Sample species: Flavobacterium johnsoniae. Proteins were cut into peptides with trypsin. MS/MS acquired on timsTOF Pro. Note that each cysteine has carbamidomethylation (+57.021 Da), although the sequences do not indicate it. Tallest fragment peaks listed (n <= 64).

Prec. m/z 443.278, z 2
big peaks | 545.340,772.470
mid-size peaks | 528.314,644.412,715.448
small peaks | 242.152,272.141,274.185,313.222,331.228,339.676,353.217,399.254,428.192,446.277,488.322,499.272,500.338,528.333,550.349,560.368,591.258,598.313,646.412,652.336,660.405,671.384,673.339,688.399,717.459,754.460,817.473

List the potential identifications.
LGAVGTIVR
Reliability: 99%

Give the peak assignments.
274.185 = y2, 488.322 = y4, 545.340 = y5, 644.412 = y6, 715.448 = y7, 772.470 = y8, 242.152 = b3, 528.314 = y5-NH3, 754.460 = y8-H2O

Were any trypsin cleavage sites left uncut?
No missed cleavages.

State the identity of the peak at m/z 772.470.
Ion y8 is the peak at m/z 772.470: the last 8 residues (GAVGTIVR), charge 1+.

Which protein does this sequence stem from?
Carboxypeptidase Q (BKM63_14680, A0A1J7CJK1), residues 185 to 193 (not unique: other genes encoding it, 1).